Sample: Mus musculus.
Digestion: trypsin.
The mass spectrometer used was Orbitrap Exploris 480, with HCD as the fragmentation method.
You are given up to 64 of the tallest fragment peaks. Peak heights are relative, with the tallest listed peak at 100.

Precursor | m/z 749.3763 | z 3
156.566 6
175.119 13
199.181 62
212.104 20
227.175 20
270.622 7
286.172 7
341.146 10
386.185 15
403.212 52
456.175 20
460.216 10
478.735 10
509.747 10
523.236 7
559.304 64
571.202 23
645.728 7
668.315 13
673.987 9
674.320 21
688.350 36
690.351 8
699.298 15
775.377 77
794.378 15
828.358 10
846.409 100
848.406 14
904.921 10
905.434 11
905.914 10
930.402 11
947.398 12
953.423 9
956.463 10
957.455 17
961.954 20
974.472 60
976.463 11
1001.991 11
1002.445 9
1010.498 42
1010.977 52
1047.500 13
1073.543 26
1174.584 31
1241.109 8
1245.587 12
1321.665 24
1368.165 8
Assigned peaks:
y(1) +R	175.119
y(3) +PM	403.212
y(5) +GV	559.304
y(6) +E	688.350
y(7) +S	775.377
y(8) +A	846.409
y(9) +Q	974.472
y(10) +V	1073.543
y(11) +T	1174.584
y(12) +F	1321.665
y(16)++	904.921
y(17)++ +N	961.954
y(18)+++ +P	673.987
b(2) +IL	227.175
y(3)-NH3	386.185
y(9)-H2O	956.463
y(9)-NH3	957.455
y(9)-H2O++	478.735
y(17)-NH3++	953.423
a(2)	199.181
internal PN	212.104
internal PNE	341.146
internal PNED	456.175
internal PNEDD	571.202
internal PNEDDK	699.298
Ranking:
* ILPNEDDKFTVQASEGVPMR - 99%
Molecular formula: C97H156N26O33S
Calculated monoisotopic mass: 2245.1049 Da
Error: +1.0 ppm
Explained intensity: 69%
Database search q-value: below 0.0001
Observed mass: 2245.107 Da
Order not fixed by the main ion series: E5-K8, G16-V17, P18-M19